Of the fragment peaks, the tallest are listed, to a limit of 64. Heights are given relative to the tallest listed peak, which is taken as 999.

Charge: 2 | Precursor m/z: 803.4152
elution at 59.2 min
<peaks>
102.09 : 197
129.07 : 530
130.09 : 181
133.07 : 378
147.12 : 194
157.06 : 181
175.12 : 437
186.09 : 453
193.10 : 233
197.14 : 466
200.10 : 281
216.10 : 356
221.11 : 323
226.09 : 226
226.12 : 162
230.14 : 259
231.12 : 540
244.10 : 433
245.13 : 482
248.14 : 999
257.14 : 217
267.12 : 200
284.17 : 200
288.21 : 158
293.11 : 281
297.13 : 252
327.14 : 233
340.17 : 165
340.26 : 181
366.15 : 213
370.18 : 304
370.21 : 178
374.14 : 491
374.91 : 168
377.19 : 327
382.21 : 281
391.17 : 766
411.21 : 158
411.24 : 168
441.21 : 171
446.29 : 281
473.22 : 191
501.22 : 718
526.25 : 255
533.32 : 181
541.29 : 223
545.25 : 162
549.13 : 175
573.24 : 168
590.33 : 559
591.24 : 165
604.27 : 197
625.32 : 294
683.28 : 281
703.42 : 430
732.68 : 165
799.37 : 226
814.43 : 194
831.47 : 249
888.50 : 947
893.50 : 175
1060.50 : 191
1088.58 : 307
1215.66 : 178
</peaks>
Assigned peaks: y1 175.12, y4 446.29, y5 533.32, y6 590.33, y7 703.42, y8 831.47, y9 888.50, y12 1215.66, b3 391.17, y2-NH3 245.13, b3-NH3 374.14, b4-H2O 501.22, b5-NH3 573.24, a2 248.14, internal GSA 216.10
Top hit: QFDQAQGQLGSALSR, very high
Modifications: none
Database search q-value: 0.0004
Precursor neutral mass: 1604.816 Da
Residues the ladder does not order: Q1-D3, Q4-Q6, A12-S14

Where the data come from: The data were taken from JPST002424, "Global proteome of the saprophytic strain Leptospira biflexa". Experimental condition: organism: Leptospira biflexa; strain: serovar Patoc strain Patoc 1 (Paris); fraction: gel section 9. Proteins were cut into peptides with trypsin. The peptides were measured on Q Exactive.